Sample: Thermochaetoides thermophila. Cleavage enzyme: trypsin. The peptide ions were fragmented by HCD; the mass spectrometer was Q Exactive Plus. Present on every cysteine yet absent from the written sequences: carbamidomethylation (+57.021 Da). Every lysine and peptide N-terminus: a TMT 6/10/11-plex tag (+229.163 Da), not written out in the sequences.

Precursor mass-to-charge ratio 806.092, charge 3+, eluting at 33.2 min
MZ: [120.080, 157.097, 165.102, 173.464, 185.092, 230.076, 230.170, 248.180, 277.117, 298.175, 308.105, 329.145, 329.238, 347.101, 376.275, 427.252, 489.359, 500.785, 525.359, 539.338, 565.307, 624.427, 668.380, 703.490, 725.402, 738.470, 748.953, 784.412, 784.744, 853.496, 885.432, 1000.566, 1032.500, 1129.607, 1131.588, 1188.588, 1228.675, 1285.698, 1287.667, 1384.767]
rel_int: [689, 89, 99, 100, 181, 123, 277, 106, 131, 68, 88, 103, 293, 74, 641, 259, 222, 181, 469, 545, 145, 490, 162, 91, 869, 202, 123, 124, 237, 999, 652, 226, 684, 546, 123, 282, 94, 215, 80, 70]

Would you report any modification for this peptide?
Nope.

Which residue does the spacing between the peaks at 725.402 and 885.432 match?
Observed difference: 160.030. Matching residue: cysteine (C) with carbamidomethylation. Residue mass: 160.031.

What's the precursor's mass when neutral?
Subtract 1.00728 from the m/z and multiply the result by 3: 2415.254 Da.

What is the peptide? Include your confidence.
- VPVVNDFEVGVFCGEYK (confidence 99%)

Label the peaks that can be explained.
120.080 = Imm-F, 157.097 = int(VG), 230.076 = int(ND), 230.170 = tag ion, 277.117 = int(FE), 308.105 = int(FC), 329.145 = int(VND), 329.238 = b1+, 347.101 = int(CGE), 376.275 = y1+, 525.359 = b3+, 539.338 = y2+, 624.427 = b4+, 668.380 = y3+, 725.402 = y4+, 738.470 = b5+, 853.496 = b6+, 885.432 = y5+, 1000.566 = b7+, 1032.500 = y6+, 1129.607 = b8+, 1188.588 = y8+, 1228.675 = b9+, 1285.698 = b10+, 1287.667 = y9+, 1384.767 = b11+

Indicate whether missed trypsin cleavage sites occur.
Zero.

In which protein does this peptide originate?
Amidophosphoribosyltransferase (CTHT_0062440, G0SE51, Chaetomium thermophilum), residues 470 to 486.

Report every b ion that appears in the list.
b1, b3, b4, b5, b6, b7, b8, b9, b10 and b11.

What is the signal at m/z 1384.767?
The peak at m/z 1384.767 is assigned to b11+, which represents the first 11 residues (VPVVNDFEVGV), charge 1+.